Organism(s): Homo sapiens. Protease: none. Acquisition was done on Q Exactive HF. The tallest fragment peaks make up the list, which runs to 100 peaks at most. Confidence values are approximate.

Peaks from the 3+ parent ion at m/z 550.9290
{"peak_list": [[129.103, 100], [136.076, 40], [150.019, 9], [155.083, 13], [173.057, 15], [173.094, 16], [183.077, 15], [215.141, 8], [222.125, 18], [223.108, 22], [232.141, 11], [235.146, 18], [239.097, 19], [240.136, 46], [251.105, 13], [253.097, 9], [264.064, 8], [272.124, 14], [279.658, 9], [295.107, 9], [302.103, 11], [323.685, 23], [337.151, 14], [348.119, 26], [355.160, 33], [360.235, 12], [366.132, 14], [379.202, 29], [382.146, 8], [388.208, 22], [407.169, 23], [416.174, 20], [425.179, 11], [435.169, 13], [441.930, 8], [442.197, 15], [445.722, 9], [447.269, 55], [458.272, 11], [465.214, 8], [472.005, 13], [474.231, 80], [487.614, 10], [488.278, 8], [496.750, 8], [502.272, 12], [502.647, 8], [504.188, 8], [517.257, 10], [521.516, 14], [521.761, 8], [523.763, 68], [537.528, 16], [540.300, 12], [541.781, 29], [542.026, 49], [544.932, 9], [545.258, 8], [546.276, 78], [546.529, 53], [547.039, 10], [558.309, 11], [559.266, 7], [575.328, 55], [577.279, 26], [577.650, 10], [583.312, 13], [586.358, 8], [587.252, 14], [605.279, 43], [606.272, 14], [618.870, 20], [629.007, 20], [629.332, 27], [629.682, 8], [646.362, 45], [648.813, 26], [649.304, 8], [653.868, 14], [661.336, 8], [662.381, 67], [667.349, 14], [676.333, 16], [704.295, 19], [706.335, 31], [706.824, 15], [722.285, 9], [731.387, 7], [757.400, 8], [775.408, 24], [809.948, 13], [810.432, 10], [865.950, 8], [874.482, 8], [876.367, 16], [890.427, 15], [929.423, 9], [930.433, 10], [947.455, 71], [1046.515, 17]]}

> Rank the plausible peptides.
(-17.03)-QKDSYVGDEAQSKRG, probability 0.99

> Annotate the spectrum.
{"immonium Y": 136.08, "internal GD": 173.06, "b2-H2O": 222.13, "b2-NH3": 223.11, "y2": 232.14, "b2": 240.14, "internal SY": 251.11, "internal VGD": 272.12, "y5-NH3++": 279.66, "y6++": 323.69, "b3-H2O": 337.15, "internal DSY-H2O": 348.12, "b3": 355.16, "y3": 360.24, "internal DSY": 366.13, "y7-H2O++": 379.20, "y7++": 388.21, "b4": 442.20, "y8++": 445.72, "y4": 447.27, "y9++": 474.23, "y10++": 523.76, "parent-H2O+++": 544.93, "parent-NH3+++": 545.26, "y5-NH3": 558.31, "y5": 575.33, "b5-H2O": 587.25, "y6-NH3": 629.33, "y6": 646.36, "y12++": 648.81, "y13++": 706.34, "y7-H2O": 757.40, "y7": 775.41, "b8": 876.37, "y8": 890.43, "y9-NH3": 930.43, "y9": 947.46, "y10": 1046.52}

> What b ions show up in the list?
b2, b3, b4 and b8.